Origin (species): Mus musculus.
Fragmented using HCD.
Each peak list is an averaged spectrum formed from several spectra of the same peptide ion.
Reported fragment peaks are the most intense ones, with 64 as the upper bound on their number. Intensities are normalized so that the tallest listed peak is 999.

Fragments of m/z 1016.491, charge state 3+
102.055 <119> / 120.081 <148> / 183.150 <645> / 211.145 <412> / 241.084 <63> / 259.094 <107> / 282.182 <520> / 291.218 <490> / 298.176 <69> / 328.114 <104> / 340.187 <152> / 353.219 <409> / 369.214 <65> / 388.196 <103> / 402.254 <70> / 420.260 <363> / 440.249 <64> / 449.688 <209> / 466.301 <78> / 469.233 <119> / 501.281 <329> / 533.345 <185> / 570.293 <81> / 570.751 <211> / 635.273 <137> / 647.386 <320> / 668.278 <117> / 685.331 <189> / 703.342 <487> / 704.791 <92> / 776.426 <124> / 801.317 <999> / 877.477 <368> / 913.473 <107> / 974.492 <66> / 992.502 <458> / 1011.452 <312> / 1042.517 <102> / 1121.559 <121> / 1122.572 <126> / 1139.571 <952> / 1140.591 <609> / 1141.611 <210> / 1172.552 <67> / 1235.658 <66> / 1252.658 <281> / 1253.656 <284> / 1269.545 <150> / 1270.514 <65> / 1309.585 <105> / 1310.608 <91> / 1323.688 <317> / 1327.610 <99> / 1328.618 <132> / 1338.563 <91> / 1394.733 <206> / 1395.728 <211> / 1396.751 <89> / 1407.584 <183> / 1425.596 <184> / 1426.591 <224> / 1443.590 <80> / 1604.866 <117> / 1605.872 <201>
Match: (itraq4)-SSS(ph)LSDPLEESSPIAAIFDTENLEK(itraq4)
ID confidence: 0.45
Also possible: (itraq4)-SS(ph)SLSDPLEESSPIAAIFDTENLEK(itraq4) [0.35]; (itraq4)-S(ph)SSLSDPLEESSPIAAIFDTENLEK(itraq4) [0.15]
The fragments leave the site open.
Protein match: Desmoplakin (Dsp, E9Q557)
Protein's organism: Mus musculus
Identified fragments for the first candidate:
ion	m/z
E immonium	102.055
F immonium	120.081
internal PL-CO	183.150
internal PL	211.145
internal EE-H2O	241.084
internal EE	259.094
internal PIA	282.182
y1	291.218
internal SPI	298.176
internal PLE	340.187
internal PIAA	353.219
internal SPIA	369.214
b3-H3PO4	388.196
y2-H2O	402.254
y2	420.260
internal PIAAI	466.301
internal PLEE	469.233
b4-H3PO4	501.281
y3	533.345
y8 2+	570.293
y4	647.386
b5-H2O	668.278
b6-H3PO4	703.342
y5	776.426
b6	801.317
y6	877.477
b8-H3PO4	913.473
y7-H2O	974.492
y7	992.502
b8	1011.452
b9-H3PO4	1042.517
y8-H2O	1121.559
y8-H2O isotope	1122.572
y8	1139.571
y8 isotope	1140.591
y8 2nd isotope	1141.611
y9	1252.658
y9 isotope	1253.656
b10	1269.545
y10	1323.688
b11-H2O	1338.563
y11	1394.733
y11 isotope	1395.728
y11 2nd isotope	1396.751
b12-H2O	1425.596
b12-H2O isotope	1426.591
b12	1443.590
y13	1604.866
y13 isotope	1605.872